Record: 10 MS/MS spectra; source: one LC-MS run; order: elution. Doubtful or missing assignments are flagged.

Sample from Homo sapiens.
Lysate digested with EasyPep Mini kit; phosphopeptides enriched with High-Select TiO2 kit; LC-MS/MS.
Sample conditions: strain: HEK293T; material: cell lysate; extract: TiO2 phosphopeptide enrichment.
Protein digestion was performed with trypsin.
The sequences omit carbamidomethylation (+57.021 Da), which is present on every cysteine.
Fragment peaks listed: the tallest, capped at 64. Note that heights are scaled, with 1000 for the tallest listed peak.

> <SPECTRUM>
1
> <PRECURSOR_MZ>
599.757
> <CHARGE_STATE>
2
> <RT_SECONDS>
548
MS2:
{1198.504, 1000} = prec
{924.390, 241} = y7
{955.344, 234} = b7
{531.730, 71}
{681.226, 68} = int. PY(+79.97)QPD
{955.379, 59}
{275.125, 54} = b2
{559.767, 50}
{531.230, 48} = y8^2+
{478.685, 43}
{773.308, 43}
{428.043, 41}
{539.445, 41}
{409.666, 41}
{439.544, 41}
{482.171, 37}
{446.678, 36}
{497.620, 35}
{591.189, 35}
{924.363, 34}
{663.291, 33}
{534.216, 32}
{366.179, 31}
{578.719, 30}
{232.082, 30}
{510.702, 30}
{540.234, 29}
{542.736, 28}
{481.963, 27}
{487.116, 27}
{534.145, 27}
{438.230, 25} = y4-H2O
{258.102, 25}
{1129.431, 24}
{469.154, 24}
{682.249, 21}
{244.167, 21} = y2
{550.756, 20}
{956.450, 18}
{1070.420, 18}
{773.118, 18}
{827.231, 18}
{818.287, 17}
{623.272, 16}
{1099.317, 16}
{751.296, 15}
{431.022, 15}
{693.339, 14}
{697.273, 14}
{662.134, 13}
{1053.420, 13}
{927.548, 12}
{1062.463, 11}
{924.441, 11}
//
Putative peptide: HHPY(+79.97)QPDPK
P(correct): 90%
Alternative assignments: none found
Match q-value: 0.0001
Precursor neutral mass: 1197.499 Da

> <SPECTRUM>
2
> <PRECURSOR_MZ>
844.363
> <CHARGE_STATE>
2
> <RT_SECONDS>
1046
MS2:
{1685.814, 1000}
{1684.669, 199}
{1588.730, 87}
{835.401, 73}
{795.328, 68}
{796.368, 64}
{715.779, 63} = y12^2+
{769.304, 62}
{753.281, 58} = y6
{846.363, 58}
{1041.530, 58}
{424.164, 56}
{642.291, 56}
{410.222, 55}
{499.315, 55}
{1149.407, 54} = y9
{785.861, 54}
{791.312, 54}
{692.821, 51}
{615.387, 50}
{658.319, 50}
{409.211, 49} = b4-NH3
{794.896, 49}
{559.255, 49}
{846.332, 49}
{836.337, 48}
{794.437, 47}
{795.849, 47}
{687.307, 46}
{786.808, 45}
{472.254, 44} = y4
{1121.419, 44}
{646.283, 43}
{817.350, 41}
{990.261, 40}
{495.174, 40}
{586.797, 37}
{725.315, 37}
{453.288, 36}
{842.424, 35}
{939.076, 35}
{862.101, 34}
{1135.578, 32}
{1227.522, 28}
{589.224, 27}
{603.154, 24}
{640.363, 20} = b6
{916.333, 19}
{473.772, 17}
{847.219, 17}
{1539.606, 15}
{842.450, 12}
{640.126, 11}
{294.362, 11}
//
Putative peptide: KEPAITS(+79.97)QNS(+79.97)PEAR
P(correct): 85%
Alternative assignments: something unlisted 15%
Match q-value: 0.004
Precursor neutral mass: 1686.711 Da

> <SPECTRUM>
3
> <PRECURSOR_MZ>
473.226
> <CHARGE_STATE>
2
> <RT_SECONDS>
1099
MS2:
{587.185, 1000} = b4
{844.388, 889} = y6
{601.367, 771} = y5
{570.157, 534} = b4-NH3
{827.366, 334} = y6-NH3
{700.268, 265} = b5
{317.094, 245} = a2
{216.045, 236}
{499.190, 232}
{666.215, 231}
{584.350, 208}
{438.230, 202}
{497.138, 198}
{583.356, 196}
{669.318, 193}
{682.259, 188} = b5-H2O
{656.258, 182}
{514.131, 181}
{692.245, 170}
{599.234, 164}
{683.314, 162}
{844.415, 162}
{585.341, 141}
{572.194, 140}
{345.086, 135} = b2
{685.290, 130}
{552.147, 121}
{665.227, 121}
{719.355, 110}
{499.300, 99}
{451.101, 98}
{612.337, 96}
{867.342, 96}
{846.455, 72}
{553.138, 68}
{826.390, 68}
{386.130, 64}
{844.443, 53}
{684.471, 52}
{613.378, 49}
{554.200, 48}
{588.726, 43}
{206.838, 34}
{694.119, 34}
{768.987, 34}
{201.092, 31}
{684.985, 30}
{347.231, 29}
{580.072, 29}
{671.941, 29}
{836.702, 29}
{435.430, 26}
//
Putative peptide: TY(+79.97)QNLVK
P(correct): 95%
Alternative assignments: none found
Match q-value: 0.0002
Precursor neutral mass: 944.437 Da

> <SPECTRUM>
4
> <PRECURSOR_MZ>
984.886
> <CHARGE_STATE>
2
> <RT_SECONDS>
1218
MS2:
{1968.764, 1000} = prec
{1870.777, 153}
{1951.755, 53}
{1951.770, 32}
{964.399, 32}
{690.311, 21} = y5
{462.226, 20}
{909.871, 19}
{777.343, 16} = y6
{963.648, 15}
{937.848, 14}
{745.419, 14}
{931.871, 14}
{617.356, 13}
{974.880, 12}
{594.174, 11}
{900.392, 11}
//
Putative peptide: RTAFY(+79.97)NEDDSEEEQR
P(correct): 40%
Alternative assignments: RT(+79.97)AFYNEDDSEEEQR 15%; something unlisted 45%
Localization is not certain.
Precursor neutral mass: 1967.757 Da

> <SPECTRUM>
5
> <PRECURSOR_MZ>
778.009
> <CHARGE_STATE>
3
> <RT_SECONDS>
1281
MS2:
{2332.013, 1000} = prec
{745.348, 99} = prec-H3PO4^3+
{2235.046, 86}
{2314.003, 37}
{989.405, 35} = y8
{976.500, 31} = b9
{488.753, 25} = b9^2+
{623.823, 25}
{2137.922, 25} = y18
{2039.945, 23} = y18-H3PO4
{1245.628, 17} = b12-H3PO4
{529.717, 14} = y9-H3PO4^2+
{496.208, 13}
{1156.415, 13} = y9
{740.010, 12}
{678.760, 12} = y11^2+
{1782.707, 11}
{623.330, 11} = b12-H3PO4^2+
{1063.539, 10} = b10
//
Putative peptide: GHLSRPEAQSLS(+79.97)PY(+79.97)TTSANR
P(correct): 50%
Alternative assignments: GHLSRPEAQSLS(+79.97)PYTTS(+79.97)ANR 20%; GHLSRPEAQSLS(+79.97)PYTT(+79.97)SANR 10%; GHLSRPEAQSLS(+79.97)PYT(+79.97)TSANR 10%
Localization is not certain.
Precursor neutral mass: 2331.005 Da

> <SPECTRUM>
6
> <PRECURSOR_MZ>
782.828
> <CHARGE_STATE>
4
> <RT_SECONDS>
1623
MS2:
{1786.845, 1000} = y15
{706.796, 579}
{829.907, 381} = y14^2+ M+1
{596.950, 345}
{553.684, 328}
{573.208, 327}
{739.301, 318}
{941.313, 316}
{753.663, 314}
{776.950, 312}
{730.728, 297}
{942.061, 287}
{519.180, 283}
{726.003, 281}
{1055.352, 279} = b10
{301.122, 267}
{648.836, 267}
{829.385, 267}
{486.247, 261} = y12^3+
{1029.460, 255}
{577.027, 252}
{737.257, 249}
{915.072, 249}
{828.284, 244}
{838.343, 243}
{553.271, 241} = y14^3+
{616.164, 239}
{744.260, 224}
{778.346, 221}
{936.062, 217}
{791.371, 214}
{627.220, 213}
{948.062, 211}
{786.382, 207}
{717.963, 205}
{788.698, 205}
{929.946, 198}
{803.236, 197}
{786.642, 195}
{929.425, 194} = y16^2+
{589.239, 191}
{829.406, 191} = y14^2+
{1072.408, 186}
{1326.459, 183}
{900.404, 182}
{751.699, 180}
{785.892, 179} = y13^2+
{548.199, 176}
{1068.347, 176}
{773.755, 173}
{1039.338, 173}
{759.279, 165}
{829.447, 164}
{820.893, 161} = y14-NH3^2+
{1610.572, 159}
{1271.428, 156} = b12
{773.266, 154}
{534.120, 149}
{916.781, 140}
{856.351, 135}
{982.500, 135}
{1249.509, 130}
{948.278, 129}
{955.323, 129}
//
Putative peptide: GTEPS(+79.97)TDGETSEAESNYSVSEHHDTILR
P(correct): 20%
Alternative assignments: GTEPSTDGETS(+79.97)EAESNYSVSEHHDTILR 15%; GT(+79.97)EPSTDGETSEAESNYSVSEHHDTILR 10%; GTEPST(+79.97)DGETSEAESNYSVSEHHDTILR 5%; something unlisted 50%
Localization is not certain.
Precursor neutral mass: 3127.283 Da

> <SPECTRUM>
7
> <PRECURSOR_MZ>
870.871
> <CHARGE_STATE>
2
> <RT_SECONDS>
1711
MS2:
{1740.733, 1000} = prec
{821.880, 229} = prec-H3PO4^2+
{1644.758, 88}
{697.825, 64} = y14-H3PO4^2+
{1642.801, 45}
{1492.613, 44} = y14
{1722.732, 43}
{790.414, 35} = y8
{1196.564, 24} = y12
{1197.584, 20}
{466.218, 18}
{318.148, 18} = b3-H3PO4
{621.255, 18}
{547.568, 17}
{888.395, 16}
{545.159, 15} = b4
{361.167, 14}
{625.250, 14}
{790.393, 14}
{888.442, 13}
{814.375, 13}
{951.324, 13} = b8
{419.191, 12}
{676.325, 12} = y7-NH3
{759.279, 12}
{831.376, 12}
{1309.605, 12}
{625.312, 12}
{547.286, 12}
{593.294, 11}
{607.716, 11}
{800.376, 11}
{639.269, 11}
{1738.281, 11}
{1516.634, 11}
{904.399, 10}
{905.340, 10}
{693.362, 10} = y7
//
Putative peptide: TFS(+79.97)EPGDHPGMLTSGK
P(correct): 90%
Alternative assignments: none found
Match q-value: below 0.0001
Precursor neutral mass: 1739.727 Da

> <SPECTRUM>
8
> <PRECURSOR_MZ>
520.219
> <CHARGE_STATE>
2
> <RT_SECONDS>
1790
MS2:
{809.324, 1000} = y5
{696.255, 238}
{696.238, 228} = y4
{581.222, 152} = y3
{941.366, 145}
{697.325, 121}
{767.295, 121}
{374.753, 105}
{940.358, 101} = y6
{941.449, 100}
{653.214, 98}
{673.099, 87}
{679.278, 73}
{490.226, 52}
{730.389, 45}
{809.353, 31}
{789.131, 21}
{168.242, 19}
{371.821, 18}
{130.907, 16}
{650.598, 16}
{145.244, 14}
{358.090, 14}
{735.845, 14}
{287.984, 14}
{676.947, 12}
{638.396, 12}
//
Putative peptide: VMLDY(+79.97)YR
P(correct): 50%
Alternative assignments: VMLDYY(+79.97)R 50%
Localization is not certain.
Precursor neutral mass: 1038.423 Da

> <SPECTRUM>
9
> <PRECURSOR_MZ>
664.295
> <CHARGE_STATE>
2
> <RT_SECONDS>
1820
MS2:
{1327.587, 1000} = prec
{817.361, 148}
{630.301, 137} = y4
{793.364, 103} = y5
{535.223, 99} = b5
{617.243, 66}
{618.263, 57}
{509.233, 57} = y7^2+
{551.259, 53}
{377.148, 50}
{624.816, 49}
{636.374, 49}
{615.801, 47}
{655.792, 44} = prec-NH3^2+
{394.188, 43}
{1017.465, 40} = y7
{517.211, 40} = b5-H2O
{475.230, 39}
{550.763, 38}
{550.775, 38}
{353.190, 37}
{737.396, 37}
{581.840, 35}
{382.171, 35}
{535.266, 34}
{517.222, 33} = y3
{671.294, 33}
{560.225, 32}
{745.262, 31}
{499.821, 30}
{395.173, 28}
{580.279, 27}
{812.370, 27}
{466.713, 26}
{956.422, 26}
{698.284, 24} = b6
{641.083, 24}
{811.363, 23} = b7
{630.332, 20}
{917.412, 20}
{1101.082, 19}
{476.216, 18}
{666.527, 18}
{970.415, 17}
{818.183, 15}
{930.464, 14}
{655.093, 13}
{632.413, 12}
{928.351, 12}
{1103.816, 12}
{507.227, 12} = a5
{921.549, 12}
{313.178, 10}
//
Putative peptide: (-17.03)-QQASHYLY(+79.97)VR
P(correct): 90%
Alternative assignments: none found
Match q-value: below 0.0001
Precursor neutral mass: 1326.575 Da

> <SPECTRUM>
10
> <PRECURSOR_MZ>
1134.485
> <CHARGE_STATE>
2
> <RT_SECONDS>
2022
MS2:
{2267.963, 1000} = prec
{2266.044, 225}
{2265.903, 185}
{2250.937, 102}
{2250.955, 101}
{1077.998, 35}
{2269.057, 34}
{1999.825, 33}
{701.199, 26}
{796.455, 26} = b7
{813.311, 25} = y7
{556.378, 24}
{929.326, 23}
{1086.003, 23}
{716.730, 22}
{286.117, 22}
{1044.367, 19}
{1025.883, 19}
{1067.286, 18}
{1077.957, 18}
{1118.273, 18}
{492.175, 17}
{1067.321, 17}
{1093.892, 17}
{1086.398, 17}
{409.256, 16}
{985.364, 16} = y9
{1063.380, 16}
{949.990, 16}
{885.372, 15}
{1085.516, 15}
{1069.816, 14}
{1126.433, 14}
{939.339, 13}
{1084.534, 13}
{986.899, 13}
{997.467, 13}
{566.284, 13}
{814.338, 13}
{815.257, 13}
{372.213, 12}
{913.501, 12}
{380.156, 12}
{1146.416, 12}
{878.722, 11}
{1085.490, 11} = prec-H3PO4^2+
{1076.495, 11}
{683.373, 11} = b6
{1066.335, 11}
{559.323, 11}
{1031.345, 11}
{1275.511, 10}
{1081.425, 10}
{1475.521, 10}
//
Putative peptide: QLALEQLDEQDGDAEQS(+79.97)NGK
P(correct): 60%
Alternative assignments: something unlisted 40%
Precursor neutral mass: 2266.955 Da